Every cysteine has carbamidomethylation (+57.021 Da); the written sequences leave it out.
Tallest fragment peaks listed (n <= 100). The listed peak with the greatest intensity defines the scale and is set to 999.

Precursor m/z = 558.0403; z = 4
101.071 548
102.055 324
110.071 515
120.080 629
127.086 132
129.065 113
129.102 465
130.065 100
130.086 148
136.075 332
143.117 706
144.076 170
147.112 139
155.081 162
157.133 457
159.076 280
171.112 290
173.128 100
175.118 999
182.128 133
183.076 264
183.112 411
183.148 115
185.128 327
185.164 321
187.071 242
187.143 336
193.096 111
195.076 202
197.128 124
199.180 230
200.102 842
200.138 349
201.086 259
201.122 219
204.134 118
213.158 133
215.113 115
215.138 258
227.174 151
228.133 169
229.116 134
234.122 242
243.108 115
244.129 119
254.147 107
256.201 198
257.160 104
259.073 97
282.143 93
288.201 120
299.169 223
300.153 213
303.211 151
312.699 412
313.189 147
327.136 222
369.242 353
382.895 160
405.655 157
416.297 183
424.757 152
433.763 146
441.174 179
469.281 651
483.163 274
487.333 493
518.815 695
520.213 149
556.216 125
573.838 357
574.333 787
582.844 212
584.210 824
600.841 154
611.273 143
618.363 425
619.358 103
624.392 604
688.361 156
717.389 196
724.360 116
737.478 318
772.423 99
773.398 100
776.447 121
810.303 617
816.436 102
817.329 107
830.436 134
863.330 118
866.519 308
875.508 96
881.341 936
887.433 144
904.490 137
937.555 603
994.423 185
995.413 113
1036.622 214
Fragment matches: no assignments
Peptide call: no peptide assigned

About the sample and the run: For digestion, trypsin was used. Instrument: Q Exactive HF (fragmentation by HCD).